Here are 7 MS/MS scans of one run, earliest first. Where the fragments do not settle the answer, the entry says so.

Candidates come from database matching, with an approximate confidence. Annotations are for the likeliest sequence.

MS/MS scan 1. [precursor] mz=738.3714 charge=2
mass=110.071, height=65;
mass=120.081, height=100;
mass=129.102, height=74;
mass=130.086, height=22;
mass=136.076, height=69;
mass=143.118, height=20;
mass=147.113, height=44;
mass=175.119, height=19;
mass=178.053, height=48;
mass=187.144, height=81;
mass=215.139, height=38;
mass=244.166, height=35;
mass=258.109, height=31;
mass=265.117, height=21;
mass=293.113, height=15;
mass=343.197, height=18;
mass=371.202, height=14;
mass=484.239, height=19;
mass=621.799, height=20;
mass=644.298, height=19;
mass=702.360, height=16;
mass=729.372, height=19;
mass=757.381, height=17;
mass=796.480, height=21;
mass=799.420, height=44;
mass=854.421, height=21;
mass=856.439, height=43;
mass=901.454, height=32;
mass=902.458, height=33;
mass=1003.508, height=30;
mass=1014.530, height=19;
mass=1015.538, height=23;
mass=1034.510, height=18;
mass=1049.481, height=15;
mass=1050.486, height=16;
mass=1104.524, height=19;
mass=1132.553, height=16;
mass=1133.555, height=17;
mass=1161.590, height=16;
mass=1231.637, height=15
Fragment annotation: 147.113 y1, 702.360 y6, 799.420 y7, 856.439 y8, 1003.508 y9, 1132.553 y10, 215.139 b2, 343.197 b3, 129.102 y1-H2O, 130.086 y1-NH3, 621.799 y11-H2O^2, 187.144 a2, 258.109 internal QE, 120.081 immonium F, 1133.555 y10 iso1
Top hit: TIQEFGPPLEDTK at M+1
Reliability: strong, 90%
Modifications: none; Share of listed intensity explained: 49%; Cleavages seen: 7 of 12; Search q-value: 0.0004; Protein: L antigen family member 3 (NEMVEDRAFT_v1g159738, A7RKC2)

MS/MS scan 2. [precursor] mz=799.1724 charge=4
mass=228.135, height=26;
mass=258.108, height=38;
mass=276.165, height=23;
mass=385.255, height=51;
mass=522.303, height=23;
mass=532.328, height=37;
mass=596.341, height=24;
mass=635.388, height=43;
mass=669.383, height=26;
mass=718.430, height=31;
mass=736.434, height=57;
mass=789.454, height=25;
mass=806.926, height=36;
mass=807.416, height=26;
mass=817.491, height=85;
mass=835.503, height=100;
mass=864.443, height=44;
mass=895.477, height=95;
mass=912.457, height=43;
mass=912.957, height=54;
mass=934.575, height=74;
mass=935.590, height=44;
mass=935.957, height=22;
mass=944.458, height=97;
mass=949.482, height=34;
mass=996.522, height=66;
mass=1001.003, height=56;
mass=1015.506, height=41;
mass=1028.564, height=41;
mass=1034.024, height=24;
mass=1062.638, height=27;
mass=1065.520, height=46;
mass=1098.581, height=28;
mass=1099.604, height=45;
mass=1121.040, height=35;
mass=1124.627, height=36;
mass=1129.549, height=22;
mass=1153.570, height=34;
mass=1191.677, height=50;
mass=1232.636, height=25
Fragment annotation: 385.255 y3, 532.328 y4, 669.383 y5, 895.477 y7, 996.522 y8, 1124.627 y9, 806.926 y13^2, 864.443 y14^2, 944.458 y15^2, 1001.003 y16^2, 1065.520 y17^2, 1129.549 y18^2, 522.303 b5, 635.388 b6, 736.434 b7, 835.503 b8, 934.575 b9, 1062.638 b10, 1191.677 b11, 596.341 b11^2, 1098.581 b19^2, 912.457 y15-CH4SO^2, 1121.040 y18-NH3^2, 718.430 b7-H2O, 817.491 b8-H2O, 228.135 internal VQ, 258.108 internal QE, 912.957 y15-CH4SO^2 iso1
Top hit: VTLAHLTVVQELC[+57.0215]DM[+15.9949]DLLKTPEHFPIR at M+2
Reliability: very strong, 99%
Modifications: carbamidomethylation on C13 and oxidation on M15; Share of listed intensity explained: 78%; Cleavages seen: 16 of 26; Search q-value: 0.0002; Protein: Vitellogenin (NEMVEDRAFT_v1g205229, A7S177)

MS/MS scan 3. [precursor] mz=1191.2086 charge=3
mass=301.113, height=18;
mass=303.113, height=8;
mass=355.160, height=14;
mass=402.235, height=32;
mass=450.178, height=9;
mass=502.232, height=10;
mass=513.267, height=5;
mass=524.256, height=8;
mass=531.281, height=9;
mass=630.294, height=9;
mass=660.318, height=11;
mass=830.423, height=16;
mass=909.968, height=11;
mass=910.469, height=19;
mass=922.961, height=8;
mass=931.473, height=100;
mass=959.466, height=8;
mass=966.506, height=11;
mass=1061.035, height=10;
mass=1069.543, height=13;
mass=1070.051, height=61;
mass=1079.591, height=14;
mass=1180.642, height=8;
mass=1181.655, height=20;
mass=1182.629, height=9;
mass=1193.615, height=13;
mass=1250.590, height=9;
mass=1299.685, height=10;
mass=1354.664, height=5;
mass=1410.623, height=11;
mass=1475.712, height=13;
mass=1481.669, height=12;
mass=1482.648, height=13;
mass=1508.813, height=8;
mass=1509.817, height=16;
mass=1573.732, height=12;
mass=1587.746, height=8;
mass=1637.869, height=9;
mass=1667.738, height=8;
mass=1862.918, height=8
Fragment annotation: 402.235 y4, 531.281 y5, 660.318 y6, 830.423 y8, 959.466 y9, 1250.590 y11, 1410.623 y12, 1481.669 y13, 1667.738 y14, 301.113 b3, 513.267 y5-H2O
Top hit: NGEYVDLFQQHSIQGWWAC[+57.0215]YQEGIEEPTGK at M+2
Reliability: strong, 85%
Modifications: carbamidomethylation on C19; Share of listed intensity explained: 23%; Cleavages seen: 10 of 29; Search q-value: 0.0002; Protein: C2 domain-containing protein (NEMVEDRAFT_v1g98802, A7RZG6)

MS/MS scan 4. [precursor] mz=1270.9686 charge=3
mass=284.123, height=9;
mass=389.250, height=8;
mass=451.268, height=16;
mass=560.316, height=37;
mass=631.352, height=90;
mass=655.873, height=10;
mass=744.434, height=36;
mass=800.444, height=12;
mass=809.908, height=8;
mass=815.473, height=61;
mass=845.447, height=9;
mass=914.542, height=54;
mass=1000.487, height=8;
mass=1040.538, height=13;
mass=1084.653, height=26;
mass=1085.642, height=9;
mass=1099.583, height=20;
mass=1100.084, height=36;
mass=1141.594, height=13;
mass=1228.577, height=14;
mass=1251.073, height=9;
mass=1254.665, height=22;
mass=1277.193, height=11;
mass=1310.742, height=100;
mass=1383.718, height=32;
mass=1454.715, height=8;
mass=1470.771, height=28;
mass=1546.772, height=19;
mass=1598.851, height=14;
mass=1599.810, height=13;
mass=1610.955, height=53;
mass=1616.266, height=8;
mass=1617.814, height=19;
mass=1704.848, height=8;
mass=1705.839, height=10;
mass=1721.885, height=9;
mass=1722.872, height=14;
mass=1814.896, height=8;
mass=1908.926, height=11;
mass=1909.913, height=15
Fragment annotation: 389.250 y3, 560.316 y5, 631.352 y6, 744.434 y7, 815.473 y8, 914.542 y9, 1084.653 y11, 1310.742 y13, 655.873 y13^2, 1470.771 y14, 1598.851 y15, 1814.896 y17, 451.268 b4, 1040.538 b9, 1141.594 b10, 1254.665 b11, 1383.718 b12, 1546.772 b13, 1617.814 b14, 1704.848 b15, 1908.926 b17, 1599.810 b14-H2O, 284.123 internal PEG, 1705.839 b15 iso1, 1909.913 b17 iso1
Top hit: VHLTPLSYETLEYASGFSSEQC[+57.0215]PEGIVAIAGNTLR at M+1
Reliability: very strong, 98%
Modifications: carbamidomethylation on C22; Share of listed intensity explained: 75%; Cleavages seen: 20 of 34; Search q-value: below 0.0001; Protein: Splicing factor 3B subunit 3 (NEMVEDRAFT_v1g238290, A7RHF3)

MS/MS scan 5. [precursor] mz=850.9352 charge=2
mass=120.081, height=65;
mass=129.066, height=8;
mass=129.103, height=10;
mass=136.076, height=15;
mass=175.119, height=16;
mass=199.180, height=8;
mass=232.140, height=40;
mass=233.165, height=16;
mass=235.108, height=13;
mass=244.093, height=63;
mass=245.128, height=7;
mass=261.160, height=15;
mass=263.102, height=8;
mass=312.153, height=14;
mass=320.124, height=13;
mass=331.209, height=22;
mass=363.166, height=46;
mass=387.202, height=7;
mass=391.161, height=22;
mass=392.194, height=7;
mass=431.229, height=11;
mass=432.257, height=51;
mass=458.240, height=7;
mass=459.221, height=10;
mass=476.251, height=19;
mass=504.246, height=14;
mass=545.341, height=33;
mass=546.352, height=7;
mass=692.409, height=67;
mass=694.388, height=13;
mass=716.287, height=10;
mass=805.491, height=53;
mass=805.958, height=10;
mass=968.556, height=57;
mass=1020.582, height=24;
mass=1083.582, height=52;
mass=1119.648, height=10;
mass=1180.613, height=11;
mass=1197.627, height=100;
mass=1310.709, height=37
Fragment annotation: 175.119 y1, 232.140 y2, 331.209 y3, 432.257 y4, 545.341 y5, 692.409 y6, 805.491 y7, 968.556 y8, 1083.582 y9, 1197.627 y10, 1310.709 y11, 129.066 b2, 244.093 b3, 391.161 b4, 504.246 b5, 716.287 b7-NH3, 363.166 a4, 476.251 a5, 233.165 internal FL-CO, 235.108 internal DF-CO, 261.160 internal FL, 263.102 internal DF, 320.124 internal GDF, 120.081 immonium F, 136.076 immonium Y
Top hit: AGDFLNDYLFLTVGR
Reliability: very strong, 99%
Modifications: none; Share of listed intensity explained: 85%; Cleavages seen: 13 of 14; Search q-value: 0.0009

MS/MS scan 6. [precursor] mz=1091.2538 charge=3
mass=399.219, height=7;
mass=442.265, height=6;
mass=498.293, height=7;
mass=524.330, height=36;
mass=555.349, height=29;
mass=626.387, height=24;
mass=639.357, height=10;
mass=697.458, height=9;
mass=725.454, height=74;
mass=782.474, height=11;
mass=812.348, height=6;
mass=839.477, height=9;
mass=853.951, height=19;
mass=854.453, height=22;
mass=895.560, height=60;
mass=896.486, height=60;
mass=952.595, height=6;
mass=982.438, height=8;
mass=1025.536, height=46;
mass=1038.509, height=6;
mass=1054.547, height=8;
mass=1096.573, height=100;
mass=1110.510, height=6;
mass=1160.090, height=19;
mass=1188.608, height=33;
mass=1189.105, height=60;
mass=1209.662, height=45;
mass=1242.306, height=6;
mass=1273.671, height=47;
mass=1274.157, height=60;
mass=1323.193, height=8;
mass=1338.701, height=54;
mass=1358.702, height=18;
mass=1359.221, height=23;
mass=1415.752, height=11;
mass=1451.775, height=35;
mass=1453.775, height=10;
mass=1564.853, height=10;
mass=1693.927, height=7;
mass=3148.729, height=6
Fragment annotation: 524.330 y4, 639.357 y5, 1096.573 y20^2, 1189.105 y22^2, 1274.157 y24^2, 1359.221 y26^2, 1415.752 y27^2, 442.265 b4, 555.349 b5, 626.387 b6, 725.454 b7, 782.474 b8, 895.560 b9, 952.595 b10, 697.458 a7
Top hit: KVDVIAVGIGQDVNEAELLEIAEGGLDHVIR
Reliability: weak, 40%

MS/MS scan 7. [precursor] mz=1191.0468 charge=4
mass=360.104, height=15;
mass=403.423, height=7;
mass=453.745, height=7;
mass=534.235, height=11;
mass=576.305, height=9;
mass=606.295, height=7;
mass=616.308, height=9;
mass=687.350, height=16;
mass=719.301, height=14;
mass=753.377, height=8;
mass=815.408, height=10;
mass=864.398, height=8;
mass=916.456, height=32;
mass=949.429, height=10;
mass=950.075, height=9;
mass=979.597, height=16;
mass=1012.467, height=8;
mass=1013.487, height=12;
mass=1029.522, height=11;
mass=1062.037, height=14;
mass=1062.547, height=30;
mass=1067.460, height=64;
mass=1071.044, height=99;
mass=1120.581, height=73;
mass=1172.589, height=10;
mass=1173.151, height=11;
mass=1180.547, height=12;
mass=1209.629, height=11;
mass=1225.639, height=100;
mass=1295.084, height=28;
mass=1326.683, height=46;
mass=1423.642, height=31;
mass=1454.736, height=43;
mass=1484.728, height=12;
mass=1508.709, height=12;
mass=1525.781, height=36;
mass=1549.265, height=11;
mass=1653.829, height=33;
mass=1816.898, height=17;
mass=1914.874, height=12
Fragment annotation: 719.301 y6, 1067.460 y9, 534.235 y9^2, 1180.547 y10, 1508.709 y13, 1295.084 y22^2, 1423.642 y24^2, 949.429 y24^3, 1062.547 b9, 1209.629 b10, 916.456 b8-H2O
Top hit: MLYNGELLKFPFC[+57.0215]DANPC[+57.0215]PMDQFEAYVNTIIPHNPAEDC[+57.0215]K at M+2
Reliability: weak, 40%
Could also be: MLYNGELLKFPFC[+57.0215]DAN[+0.9840]PC[+57.0215]PMDQFEAYVNTIIPHNPAEDC[+57.0215]K at M+1 (very weak, 10%); MLYN[+0.9840]GELLKFPFC[+57.0215]DANPC[+57.0215]PMDQFEAYVNTIIPHNPAEDC[+57.0215]K at M+1 (very weak, 10%)
The extra dalton could be deamidation or an isotope peak.

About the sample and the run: Sample origin: Nematostella vectensis. The protease here was trypsin. Mass spectrometer: Q Exactive. Fragmentation method: HCD.